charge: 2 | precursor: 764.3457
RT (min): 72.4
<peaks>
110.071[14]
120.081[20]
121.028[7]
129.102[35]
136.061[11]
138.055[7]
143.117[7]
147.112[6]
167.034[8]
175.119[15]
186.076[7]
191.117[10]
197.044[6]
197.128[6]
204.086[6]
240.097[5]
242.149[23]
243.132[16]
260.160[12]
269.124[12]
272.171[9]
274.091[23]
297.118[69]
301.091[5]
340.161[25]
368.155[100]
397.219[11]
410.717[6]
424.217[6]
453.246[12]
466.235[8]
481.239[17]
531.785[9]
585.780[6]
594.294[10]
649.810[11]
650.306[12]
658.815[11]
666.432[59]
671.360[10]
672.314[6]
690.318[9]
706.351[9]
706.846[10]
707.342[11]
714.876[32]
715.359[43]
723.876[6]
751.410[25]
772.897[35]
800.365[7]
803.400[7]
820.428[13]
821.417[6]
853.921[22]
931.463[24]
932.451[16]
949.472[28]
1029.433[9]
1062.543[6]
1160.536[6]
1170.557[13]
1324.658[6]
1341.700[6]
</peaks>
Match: [Gln->pyro-Glu]-QAGGAIES[Phospho]PKEHQL
Match confidence: 99%
Modifications: cyclisation to pyroglutamate on the N-terminus and phosphorylation on S8
Molecular formula: C62H99N18O25P
Theoretical neutral mass: 1526.6766 Da
Cleavages seen: 7 of 13
Organism: Macaca mulatta
Neutral mass: 1526.677 Da
Ion assignments:
<peaks>
110.071[14] (immonium H)
120.081[20] (?)
121.028[7] (?)
129.102[35] (?)
136.061[11] (?)
138.055[7] (?)
143.117[7] (?)
147.112[6] (?)
167.034[8] (?)
175.119[15] (?)
186.076[7] (?)
191.117[10] (?)
197.044[6] (?)
197.128[6] (?)
204.086[6] (?)
240.097[5] (b3)
242.149[23] (y2-H2O)
243.132[16] (y2-NH3)
260.160[12] (y2)
269.124[12] (a4)
272.171[9] (?)
274.091[23] (?)
297.118[69] (b4)
301.091[5] (?)
340.161[25] (a5)
368.155[100] (b5)
397.219[11] (y3)
410.717[6] (y7-H3PO4(2+))
424.217[6] (?)
453.246[12] (a6)
466.235[8] (?)
481.239[17] (b6)
531.785[9] (y9-H3PO4(2+))
585.780[6] (b12-H3PO4(2+))
594.294[10] (?)
649.810[11] (b13-H3PO4(2+))
650.306[12] (b13-H3PO4(2+) 13C)
658.815[11] (?)
666.432[59] (?)
671.360[10] (?)
672.314[6] (?)
690.318[9] (?)
706.351[9] (?)
706.846[10] (?)
707.342[11] (?)
714.876[32] (?)
715.359[43] (prec-H3PO4(2+))
723.876[6] (?)
751.410[25] (y6)
772.897[35] (?)
800.365[7] (?)
803.400[7] (?)
820.428[13] (y7-H3PO4)
821.417[6] (?)
853.921[22] (?)
931.463[24] (?)
932.451[16] (?)
949.472[28] (y8-H3PO4)
1029.433[9] (y8-H2O)
1062.543[6] (?)
1160.536[6] (y9)
1170.557[13] (b12-H3PO4)
1324.658[6] (?)
1341.700[6] (?)
</peaks>

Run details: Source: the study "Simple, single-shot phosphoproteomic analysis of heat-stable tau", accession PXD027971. The study covers Macaca mulatta and Rattus norvegicus. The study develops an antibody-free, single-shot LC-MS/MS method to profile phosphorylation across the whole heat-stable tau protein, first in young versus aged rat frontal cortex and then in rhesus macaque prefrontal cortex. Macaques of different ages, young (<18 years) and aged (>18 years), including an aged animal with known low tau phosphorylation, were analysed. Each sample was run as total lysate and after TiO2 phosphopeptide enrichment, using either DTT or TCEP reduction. Experimental condition: material: dorsolateral prefrontal cortex; time: 25.3 years of age; age group: aged; extract: heat-stable fraction, TiO2 phosphopeptide enrichment. Digestion was done with trypsin. MS used: Q Exactive.